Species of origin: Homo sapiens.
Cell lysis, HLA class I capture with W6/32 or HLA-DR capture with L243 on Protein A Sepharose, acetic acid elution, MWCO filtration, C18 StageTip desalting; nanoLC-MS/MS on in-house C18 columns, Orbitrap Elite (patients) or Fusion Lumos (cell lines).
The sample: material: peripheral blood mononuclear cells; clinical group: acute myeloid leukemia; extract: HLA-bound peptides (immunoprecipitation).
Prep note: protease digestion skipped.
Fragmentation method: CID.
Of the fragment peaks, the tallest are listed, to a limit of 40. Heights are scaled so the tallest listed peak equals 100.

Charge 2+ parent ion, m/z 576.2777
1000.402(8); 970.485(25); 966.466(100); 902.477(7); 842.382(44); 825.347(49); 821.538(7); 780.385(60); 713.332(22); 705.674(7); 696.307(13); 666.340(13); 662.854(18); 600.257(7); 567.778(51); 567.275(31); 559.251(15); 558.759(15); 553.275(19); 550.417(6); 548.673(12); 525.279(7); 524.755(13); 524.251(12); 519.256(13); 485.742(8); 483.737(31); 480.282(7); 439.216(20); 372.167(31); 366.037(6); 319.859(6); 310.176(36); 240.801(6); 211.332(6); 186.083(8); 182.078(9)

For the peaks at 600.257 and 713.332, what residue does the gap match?
The spacing comes out at 113.075. That corresponds to leucine or isoleucine (L/I), residue mass 113.084.

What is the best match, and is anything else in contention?
NAWNNLEKY
Estimated confidence: 99%

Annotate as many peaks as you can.
182.08: y1 | 310.18: y2 | 439.22: y3 | 666.34: y5 | 780.39: y6 | 966.47: y7 | 483.74: y7 2+ | 519.26: y8 2+ | 372.17: b3 | 600.26: b5 | 713.33: b6 | 842.38: b7 | 970.49: b8 | 485.74: b8 2+ | 696.31: b6-NH3 | 825.35: b7-NH3 | 567.28: precursor-H2O 2+

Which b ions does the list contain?
b3, b5, b6, b7 and b8.

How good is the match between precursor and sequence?
That is an error of +0.1 ppm, since the calculated m/z is 576.2776.